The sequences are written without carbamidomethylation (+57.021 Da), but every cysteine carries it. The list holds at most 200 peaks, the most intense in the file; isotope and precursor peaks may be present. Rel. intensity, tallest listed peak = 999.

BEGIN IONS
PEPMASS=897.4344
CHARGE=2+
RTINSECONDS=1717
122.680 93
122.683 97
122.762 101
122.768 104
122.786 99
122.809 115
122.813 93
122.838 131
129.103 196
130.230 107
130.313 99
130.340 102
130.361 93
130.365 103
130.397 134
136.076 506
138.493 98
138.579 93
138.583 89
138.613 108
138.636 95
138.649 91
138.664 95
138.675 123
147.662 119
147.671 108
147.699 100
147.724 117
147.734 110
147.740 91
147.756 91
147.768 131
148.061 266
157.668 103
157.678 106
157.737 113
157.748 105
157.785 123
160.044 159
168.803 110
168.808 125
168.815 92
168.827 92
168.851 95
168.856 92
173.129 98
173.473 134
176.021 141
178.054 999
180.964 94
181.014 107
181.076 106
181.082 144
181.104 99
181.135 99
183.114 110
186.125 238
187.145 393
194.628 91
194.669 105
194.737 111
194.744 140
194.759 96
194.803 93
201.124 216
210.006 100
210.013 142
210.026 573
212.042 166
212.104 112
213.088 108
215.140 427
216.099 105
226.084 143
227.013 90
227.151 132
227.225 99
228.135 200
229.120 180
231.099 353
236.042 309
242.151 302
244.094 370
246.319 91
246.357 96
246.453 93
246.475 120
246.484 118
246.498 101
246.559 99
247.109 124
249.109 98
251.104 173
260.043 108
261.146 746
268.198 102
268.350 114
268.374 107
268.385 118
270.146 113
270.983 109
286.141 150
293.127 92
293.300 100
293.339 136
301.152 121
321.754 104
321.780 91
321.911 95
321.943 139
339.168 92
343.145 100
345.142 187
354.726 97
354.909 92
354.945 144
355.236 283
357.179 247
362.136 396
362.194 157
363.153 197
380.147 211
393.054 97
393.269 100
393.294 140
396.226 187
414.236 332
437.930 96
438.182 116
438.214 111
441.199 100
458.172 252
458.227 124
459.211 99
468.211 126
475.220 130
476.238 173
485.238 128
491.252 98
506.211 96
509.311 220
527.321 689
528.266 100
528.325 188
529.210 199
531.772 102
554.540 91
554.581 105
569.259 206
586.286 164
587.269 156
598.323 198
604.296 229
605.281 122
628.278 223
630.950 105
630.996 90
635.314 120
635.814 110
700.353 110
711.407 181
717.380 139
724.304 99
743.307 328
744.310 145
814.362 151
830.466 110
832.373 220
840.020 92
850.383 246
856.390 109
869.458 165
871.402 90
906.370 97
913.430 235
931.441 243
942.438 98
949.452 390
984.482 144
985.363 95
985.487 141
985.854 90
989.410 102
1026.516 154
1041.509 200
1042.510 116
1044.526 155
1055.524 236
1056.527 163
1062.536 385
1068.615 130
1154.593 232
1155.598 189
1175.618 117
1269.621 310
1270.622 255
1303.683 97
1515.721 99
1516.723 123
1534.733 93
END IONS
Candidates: {"IDGKLPNMDAVDYTLE": 0.99}
Explained intensity: 24%
Backbone bonds with an ion: 12 of 15
Precursor neutral mass: 1792.854 Da
Cleavage: one end was not made by the enzyme
Interpreted peaks: 148.061 [y1] | 261.146 [y2] | 362.194 [y3] | 229.120 [b2] | 286.141 [b3] | 414.236 [b4] | 527.321 [b5] | 869.458 [b8] | 984.482 [b9] | 1055.524 [b10] | 528.266 [b10++] | 1154.593 [b11] | 1269.621 [b12] | 635.314 [b12++] | 396.226 [b4-H2O] | 509.311 [b5-H2O] | 1515.721 [b14-H2O] | 201.124 [a2] | 301.152 [internal DGK] | 343.145 [internal PNM] | 362.136 [internal DYT-H2O] | 380.147 [internal DYT] | 458.172 [internal PNMD] | 529.210 [internal PNMDA] | 628.278 [internal PNMDAV] | 136.076 [Y immonium] | 528.325 [b5 isotope] | 635.814 [b12++ isotope] | 985.487 [b9 isotope] | 1056.527 [b10 isotope] | 1155.598 [b11 isotope] | 1270.622 [b12 isotope] | 1516.723 [b14-H2O isotope]

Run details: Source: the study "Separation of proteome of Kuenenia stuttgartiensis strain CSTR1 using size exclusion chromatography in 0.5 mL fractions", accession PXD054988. Species of origin: Candidatus Kuenenia stuttgartensis. Experimental condition: run type: fraction series; strain: CSTR1; material: cell extract; extract: size exclusion fraction F4 (0.5 mL); fraction: F4. Proteins were digested with trypsin. Acquisition details: instrument Orbitrap Fusion, fragmentation HCD.